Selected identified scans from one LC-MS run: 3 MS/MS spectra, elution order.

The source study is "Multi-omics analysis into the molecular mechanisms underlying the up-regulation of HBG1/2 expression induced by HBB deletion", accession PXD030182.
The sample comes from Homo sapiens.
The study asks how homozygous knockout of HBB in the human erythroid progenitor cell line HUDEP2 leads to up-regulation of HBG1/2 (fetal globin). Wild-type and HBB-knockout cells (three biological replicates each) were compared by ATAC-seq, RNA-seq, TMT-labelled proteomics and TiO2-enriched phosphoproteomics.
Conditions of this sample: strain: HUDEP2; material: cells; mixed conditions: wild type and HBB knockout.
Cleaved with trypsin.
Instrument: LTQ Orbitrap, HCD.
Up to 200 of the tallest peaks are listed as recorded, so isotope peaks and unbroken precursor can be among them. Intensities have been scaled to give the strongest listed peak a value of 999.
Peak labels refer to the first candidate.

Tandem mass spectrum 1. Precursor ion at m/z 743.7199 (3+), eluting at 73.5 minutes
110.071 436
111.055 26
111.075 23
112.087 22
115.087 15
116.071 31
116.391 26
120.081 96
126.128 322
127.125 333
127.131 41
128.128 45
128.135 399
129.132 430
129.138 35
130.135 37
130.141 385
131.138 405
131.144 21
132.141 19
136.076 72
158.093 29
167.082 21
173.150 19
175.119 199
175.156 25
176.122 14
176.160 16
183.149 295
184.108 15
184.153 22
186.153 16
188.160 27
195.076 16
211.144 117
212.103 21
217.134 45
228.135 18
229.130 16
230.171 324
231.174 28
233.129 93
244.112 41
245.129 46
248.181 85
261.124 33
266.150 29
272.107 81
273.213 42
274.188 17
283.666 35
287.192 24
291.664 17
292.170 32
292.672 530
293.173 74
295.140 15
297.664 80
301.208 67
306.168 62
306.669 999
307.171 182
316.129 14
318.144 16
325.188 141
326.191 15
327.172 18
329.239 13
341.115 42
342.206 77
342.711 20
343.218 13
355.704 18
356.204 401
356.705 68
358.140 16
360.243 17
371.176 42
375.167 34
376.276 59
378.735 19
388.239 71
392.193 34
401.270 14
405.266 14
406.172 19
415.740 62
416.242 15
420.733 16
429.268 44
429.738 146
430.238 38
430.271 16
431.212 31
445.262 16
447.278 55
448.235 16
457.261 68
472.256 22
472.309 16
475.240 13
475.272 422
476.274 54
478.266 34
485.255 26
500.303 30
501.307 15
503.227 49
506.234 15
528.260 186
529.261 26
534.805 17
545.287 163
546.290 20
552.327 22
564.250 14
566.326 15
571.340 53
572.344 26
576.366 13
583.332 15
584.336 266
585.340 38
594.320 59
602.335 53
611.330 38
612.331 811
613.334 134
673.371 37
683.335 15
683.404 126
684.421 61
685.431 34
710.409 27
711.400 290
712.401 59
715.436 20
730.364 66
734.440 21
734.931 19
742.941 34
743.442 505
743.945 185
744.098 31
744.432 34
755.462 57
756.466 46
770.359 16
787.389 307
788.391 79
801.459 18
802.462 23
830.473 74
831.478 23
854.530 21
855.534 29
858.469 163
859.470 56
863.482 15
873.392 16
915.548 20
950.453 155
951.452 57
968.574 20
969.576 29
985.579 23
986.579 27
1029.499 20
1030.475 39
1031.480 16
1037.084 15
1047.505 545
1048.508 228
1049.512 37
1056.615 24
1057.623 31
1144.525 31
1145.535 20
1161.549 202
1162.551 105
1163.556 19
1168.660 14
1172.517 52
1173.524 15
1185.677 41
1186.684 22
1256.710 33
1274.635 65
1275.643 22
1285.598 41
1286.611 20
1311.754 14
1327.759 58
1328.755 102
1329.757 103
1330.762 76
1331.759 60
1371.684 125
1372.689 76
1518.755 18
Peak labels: 175.119 [y1 +R], 274.188 [y2 +V], 448.235 [y3 +C[+71.0371]], 545.287 [y4 +P], 730.364 [y6 +GQ], 787.389 [y7 +G], 950.453 [y8 +Y], 1047.505 [y9 +P], 1161.549 [y10 +N], 1274.635 [y11 +I], 1371.684 [y12 +P], 1518.755 [y13 +F], 287.192 [b1 +[+229.1629]-G], 388.239 [b2 +T], 475.272 [b3 +S], 612.331 [b4 +H], 306.669 [b4++], 711.400 [b5 +V], 356.204 [b5++], 858.469 [b6 +F], 429.738 [b6++], 478.266 [b7++ +P], 534.805 [b8++ +I], 158.093 [y1-NH3], 431.212 [y3-NH3], 528.260 [y4-NH3], 770.359 [y7-NH3], 1030.475 [y9-NH3], 1144.525 [y10-NH3], 457.261 [b3-H2O], 594.320 [b4-H2O], 297.664 [b4-H2O++], 420.733 [b6-H2O++], 360.243 [a2], 447.278 [a3], 584.336 [a4], 683.404 [a5], 830.473 [a6], 183.149 [internal PI-CO], 184.108 [internal NP-CO], 211.144 [internal PI], 212.103 [internal NP], 217.134 [internal FP-CO], 228.135 [internal IN], 233.129 [internal PY-CO], 244.112 [internal PC[+71.0371]-CO], 245.129 [internal FP], 261.124 [internal PY], 272.107 [internal PC[+71.0371]], 318.144 [internal PYG], 325.188 [internal PIN], 371.176 [internal PC[+71.0371]V], 375.167 [internal NPY], 406.172 [internal YGGQ], 472.256 [internal FPIN], 503.227 [internal PYGGQ], 110.071 [Imm-H], 112.087 [Imm-R-NH3], 120.081 [Imm-F], 136.076 [Imm-Y], 230.171 [tag ion], 126.128 [reporter ion], 127.125 [reporter ion], 127.131 [reporter ion], 128.128 [reporter ion], 128.135 [reporter ion], 129.132 [reporter ion], 129.138 [reporter ion], 130.135 [reporter ion], 130.141 [reporter ion], 131.138 [reporter ion], 131.144 [reporter ion], 111.075 [Imm-H 13C], 132.141 [reporter ion 13C], 176.122 [y1 13C], 184.153 [internal PI-CO 13C], 231.174 [tag ion 13C], 307.171 [b4++ 13C], 326.191 [internal PIN 13C], 356.705 [b5++ 13C], 430.238 [b6++ 13C], 476.274 [b3 13C], 529.261 [y4-NH3 13C], 546.290 [y4 13C], 585.340 [a4 13C], 613.334 [b4 13C], 712.401 [b5 13C], 788.391 [y7 13C], 831.478 [a6 13C], 859.470 [b6 13C], 951.452 [y8 13C], 1031.480 [y9-NH3 13C], 1048.508 [y9 13C], 1049.512 [y9 13C2], 1145.535 [y10-NH3 13C], 1162.551 [y10 13C], 1163.556 [y10 13C2], 1275.643 [y11 13C], 1372.689 [y12 13C]
Call: [+229.1629]-GTSHVFPINPYGGQPC[+71.0371]VR
Confidence: strong, 90%
Also possible: n/a
Protein: BCAS3 microtubule associated cell migration factor (BCAS3, Q9H6U6) | Protein's organism: Homo sapiens
Probably mixed in: [TMT6plex]-AQAALAVNISAAR, 2+, precursor 742.94. Ions: 429.268 [b2], 500.303 [b3], 571.340 [b4], 684.421 [b5], 755.462 [b6], 801.459 [y8], 854.530 [b7], 968.574 [b8], 985.579 [y10], 1056.615 [y11]

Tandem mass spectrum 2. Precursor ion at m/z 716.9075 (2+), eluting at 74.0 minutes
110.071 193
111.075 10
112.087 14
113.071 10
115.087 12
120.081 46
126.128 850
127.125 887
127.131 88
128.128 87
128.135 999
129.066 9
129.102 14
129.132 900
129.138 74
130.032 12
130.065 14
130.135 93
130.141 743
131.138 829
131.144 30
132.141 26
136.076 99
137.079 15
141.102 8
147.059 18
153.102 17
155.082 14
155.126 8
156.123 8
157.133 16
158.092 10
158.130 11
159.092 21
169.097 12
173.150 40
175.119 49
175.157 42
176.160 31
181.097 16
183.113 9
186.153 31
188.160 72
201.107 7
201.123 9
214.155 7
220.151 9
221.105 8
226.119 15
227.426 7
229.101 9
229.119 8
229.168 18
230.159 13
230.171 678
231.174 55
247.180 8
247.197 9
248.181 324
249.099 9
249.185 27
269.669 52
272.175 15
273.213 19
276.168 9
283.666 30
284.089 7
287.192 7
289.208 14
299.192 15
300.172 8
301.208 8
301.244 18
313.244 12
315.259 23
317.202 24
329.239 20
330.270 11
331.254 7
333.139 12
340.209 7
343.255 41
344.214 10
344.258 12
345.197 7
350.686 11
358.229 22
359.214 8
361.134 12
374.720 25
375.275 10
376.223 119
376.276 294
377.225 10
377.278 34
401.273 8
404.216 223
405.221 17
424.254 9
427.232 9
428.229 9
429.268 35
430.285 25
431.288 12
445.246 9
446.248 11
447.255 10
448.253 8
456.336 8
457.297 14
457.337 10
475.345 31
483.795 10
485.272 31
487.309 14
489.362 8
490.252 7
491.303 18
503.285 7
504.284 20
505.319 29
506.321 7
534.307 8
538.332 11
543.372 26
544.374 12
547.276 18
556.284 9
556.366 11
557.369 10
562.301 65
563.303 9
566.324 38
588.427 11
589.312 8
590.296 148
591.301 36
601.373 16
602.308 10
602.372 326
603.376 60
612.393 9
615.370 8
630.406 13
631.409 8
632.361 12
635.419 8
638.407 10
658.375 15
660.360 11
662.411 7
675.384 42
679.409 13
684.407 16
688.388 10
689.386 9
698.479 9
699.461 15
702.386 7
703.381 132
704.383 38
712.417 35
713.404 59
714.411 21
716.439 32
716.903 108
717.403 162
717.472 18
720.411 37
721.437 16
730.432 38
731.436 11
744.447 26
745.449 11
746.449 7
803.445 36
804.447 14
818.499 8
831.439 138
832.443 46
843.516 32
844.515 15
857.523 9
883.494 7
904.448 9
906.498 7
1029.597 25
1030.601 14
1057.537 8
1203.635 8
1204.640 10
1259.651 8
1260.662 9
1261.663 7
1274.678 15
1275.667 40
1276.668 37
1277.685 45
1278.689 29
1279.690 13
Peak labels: 376.276 [y1 +K[+229.1629]], 505.319 [y2 +E], 602.372 [y3 +P], 730.432 [y4 +Q], 843.516 [y5 +L], 1029.597 [y6 +W], 404.216 [b1 +[+229.1629]-C[+71.0371]], 590.296 [b2 +W], 703.381 [b3 +L], 831.439 [b4 +Q], 1057.537 [b6 +PE], 487.309 [y2-H2O], 712.417 [y4-H2O], 713.404 [y4-NH3], 376.223 [a1], 562.301 [a2], 675.384 [a3], 803.445 [a4], 716.903 [parent++], 428.229 [internal WLQ], 159.092 [Imm-W], 230.171 [tag ion], 126.128 [reporter ion], 127.125 [reporter ion], 127.131 [reporter ion], 128.128 [reporter ion], 128.135 [reporter ion], 129.132 [reporter ion], 129.138 [reporter ion], 130.135 [reporter ion], 130.141 [reporter ion], 131.138 [reporter ion], 131.144 [reporter ion], 132.141 [reporter ion 13C], 231.174 [tag ion 13C], 377.225 [a1 13C], 377.278 [y1 13C], 405.221 [b1 13C], 506.321 [y2 13C], 563.303 [a2 13C], 591.301 [b2 13C], 603.376 [y3 13C], 704.383 [b3 13C], 714.411 [y4-NH3 13C], 717.403 [parent++ 13C], 731.436 [y4 13C], 804.447 [a4 13C], 832.443 [b4 13C], 844.515 [y5 13C], 1030.601 [y6 13C]
Call: [+229.1629]-C[+71.0371]WLQPEK[+229.1629]
Confidence: strong, 90%
Also possible: n/a
Protein: Adhesion G protein-coupled receptor E2 (ADGRE2, Q9UHX3) | Protein's organism: Homo sapiens

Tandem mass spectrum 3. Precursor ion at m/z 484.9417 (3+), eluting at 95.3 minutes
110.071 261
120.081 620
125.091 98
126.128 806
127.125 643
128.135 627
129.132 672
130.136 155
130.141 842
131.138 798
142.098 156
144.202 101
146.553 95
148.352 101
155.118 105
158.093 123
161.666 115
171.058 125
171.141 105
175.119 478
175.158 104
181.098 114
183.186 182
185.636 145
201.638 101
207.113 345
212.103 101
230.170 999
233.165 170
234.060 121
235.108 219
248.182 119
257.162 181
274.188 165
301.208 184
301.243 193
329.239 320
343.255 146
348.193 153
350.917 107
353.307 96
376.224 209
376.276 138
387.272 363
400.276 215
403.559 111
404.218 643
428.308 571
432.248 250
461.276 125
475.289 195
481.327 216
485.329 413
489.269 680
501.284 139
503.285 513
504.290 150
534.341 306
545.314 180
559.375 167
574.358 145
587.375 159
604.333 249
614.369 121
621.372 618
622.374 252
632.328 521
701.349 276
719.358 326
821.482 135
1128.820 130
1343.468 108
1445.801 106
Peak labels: 175.119 [y1 +R], 274.188 [y2 +V], 387.272 [y3 +I], 534.341 [y4 +F], 621.372 [y5 +S], 821.482 [y7 +SL], 404.218 [b1 +[+229.1629]-C[+71.0371]], 503.285 [b2 +V], 632.328 [b3 +E], 719.358 [b4 +S], 158.093 [y1-NH3], 257.162 [y2-NH3], 701.349 [b4-H2O], 376.224 [a1], 475.289 [a2], 604.333 [a3], 207.113 [internal SF-CO], 235.108 [internal SF], 348.193 [internal LSF], 461.276 [internal LSFI], 120.081 [Imm-F], 230.170 [tag ion], 126.128 [reporter ion], 127.125 [reporter ion], 128.135 [reporter ion], 129.132 [reporter ion], 130.136 [reporter ion], 130.141 [reporter ion], 131.138 [reporter ion], 504.290 [b2 13C], 622.374 [y5 13C]
Call: [+229.1629]-C[+71.0371]VESLSFIVR
Confidence: strong, 90%
Also possible: n/a
Protein: Golgi-specific brefeldin A-resistance guanine nucleotide exchange factor 1 (GBF1, Q92538) | Protein's organism: Homo sapiens